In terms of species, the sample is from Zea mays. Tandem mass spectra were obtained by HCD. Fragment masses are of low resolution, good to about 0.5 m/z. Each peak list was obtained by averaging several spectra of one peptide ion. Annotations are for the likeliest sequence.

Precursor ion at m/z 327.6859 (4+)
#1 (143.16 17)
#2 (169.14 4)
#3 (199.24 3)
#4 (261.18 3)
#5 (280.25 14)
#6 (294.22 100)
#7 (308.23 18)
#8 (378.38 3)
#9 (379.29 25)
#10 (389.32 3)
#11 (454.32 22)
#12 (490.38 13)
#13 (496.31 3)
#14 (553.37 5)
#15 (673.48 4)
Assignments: 454.32 is y4, 294.22 is b3, 496.31 is b10 2+, 378.38 is y7-H2O 2+, 389.32 is b4-H2O, 379.29 is a4
Interpretation: VHGLAGTFAHGLK - strong
Elemental formula: C60H94N18O15
Theoretical neutral mass: 1306.7146 Da
Share of listed intensity explained: 66%
Order taken from the database: V1-G3, L4-A9, G11-K13